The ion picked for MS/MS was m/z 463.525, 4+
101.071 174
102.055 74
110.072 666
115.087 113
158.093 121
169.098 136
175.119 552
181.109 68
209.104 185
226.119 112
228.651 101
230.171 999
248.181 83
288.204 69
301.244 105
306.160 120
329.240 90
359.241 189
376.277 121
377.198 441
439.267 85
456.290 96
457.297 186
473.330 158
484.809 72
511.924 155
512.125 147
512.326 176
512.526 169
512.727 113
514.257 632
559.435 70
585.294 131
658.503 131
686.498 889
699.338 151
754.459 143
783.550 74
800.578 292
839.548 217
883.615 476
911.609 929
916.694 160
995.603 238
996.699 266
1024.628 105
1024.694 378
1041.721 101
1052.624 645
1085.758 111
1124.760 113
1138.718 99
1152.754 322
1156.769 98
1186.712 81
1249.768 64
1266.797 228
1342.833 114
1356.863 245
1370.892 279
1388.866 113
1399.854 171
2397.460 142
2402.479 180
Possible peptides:
* [TMT6plex]-VK[TMT6plex]PQLQNAHAMR | confident, 99%
PTMs: a TMT 6/10/11-plex tag on the N-terminus and a TMT 6/10/11-plex tag on K2 | Elemental formula: C75[13C]8H141N23[15N]2O20S | Monoisotopic mass: 1850.0715 Da | Matched intensity: 59% | Bonds covered: 11 of 11 | Organism: Homo sapiens | Precursor neutral mass: 1850.071 Da | Residues whose order the peaks leave open: none
Assigned peaks:
| m/z | ion |
|---|---|
| 101.071 | imm Q |
| 110.072 | imm H |
| 158.093 | y1-NH3 |
| 175.119 | y1 |
| 181.109 | AH-CO internal |
| 209.104 | AH internal |
| 226.119 | PQ internal |
| 230.171 | whole tag |
| 301.244 | a1 |
| 306.160 | y2 |
| 329.240 | b1 |
| 377.198 | y3 |
| 514.257 | y4 |
| 585.294 | y5 |
| 658.503 | a2 |
| 686.498 | b2 |
| 699.338 | y6 |
| 783.550 | b3 |
| 883.615 | a4 |
| 911.609 | b4 |
| 996.699 | a5 |
| 1024.694 | b5 |
| 1124.760 | a6 |
| 1152.754 | b6 |
| 1249.768 | b7-NH3 |
| 1266.797 | b7 |

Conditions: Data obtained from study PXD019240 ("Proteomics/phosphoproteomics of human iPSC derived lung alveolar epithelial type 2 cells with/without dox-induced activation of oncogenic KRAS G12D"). Sample organism: Homo sapiens. Sample conditions: strain: iPSC line with NKX2-1 GFP and SFTPC tdTomato reporters; material: iPSC-derived alveolar epithelial type 2 cells; genotype: doxycycline-inducible KRAS G12D in AAVS1; extract: whole proteome; tmt mix: doxycycline vs vehicle. Cleaved with trypsin. Data acquired on Q Exactive HF-X. Multiply charged fragments may be listed at their singly charged m/z, since the data were charge-deconvoluted.